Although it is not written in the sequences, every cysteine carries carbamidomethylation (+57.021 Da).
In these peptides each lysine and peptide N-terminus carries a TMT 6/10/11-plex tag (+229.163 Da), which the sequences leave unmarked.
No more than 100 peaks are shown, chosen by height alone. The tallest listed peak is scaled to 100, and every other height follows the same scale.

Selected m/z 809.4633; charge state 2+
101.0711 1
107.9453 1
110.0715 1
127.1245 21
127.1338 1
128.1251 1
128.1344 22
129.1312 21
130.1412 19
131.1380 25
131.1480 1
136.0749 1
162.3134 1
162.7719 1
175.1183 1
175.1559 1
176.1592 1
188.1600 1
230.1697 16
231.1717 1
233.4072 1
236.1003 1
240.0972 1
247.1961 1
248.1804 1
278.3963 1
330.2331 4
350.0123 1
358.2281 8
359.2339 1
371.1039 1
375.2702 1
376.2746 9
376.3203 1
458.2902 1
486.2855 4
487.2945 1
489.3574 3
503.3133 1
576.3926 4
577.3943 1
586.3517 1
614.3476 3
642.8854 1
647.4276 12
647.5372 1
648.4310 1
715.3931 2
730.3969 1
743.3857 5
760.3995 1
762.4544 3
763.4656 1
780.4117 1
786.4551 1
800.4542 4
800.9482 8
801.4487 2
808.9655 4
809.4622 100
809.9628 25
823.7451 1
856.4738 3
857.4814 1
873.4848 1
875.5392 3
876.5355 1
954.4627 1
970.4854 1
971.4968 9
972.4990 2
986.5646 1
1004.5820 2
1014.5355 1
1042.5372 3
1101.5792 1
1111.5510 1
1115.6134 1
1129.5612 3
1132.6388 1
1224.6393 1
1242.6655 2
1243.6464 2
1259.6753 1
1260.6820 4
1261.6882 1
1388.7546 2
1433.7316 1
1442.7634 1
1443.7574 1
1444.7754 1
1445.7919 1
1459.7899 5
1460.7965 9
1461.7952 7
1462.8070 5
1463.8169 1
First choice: QQQELDASLK
Certainty: near certain, 99%
Modifications: only the fixed ones
Error: -1.2 ppm
Backbone bonds with an ion: 9 of 9
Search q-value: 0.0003
Fragment assignments: 101.0711 is immonium Q, 127.1245 is reporter, 127.1338 is reporter, 128.1251 is reporter, 128.1344 is reporter, 129.1312 is reporter, 130.1412 is reporter, 131.1380 is reporter, 131.1480 is reporter, 230.1697 is cleaved tag, 231.1717 is cleaved tag M+1, 330.2331 is a1, 358.2281 is b1, 359.2339 is b1 M+1, 376.2746 is y1, 458.2902 is a2, 486.2855 is b2, 489.3574 is y2, 576.3926 is y3, 577.3943 is y3 M+1, 586.3517 is a3, 614.3476 is b3, 647.4276 is y4, 648.4310 is y4 M+1, 715.3931 is a4, 743.3857 is b4, 762.4544 is y5, 800.4542 is parent-H2O(2+), 800.9482 is parent-NH3(2+), 801.4487 is parent-NH3(2+) M+1, 809.4622 is parent(2+), 809.9628 is parent(2+) M+1, 856.4738 is b5, 857.4814 is b5 M+1, 875.5392 is y6, 876.5355 is y6 M+1, 954.4627 is b6-NH3, 971.4968 is b6, 972.4990 is b6 M+1, 986.5646 is y7-H2O, 1004.5820 is y7, 1014.5355 is a7, 1042.5372 is b7, 1111.5510 is b8-H2O, 1115.6134 is y8-NH3, 1129.5612 is b8, 1132.6388 is y8, 1224.6393 is b9-H2O

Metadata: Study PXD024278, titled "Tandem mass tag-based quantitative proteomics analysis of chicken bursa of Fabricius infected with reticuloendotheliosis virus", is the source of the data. The specimen is from Gallus gallus. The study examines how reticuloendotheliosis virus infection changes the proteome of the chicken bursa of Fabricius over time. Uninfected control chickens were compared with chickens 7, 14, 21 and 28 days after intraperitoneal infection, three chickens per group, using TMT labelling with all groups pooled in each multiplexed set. Recorded for this sample: strain: specific-pathogen-free chicken; material: bursa of Fabricius; fraction: 5. Digested with trypsin. Run on Q Exactive Plus, fragmented with HCD.